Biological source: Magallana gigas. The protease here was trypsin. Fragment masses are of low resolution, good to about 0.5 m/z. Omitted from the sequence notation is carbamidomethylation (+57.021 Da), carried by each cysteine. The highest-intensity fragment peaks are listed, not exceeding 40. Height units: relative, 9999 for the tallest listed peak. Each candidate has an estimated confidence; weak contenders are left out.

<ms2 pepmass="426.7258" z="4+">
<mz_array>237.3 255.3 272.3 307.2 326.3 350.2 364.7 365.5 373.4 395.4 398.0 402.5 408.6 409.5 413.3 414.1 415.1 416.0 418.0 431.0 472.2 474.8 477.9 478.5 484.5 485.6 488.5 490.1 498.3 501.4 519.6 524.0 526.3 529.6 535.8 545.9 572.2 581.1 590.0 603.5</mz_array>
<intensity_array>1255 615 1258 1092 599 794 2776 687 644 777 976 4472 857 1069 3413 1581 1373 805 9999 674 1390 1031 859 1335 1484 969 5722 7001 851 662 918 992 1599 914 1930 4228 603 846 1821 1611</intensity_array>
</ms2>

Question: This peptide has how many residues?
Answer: Length: 14 residues.

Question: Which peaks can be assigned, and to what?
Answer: b2 at 237.3; b3 at 350.2; y3 at 413.3; y12³⁺ at 490.1; y4 at 526.3; b10²⁺ at 590.0

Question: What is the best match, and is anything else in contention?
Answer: VHLDKNQQTNIEHK, probability 99%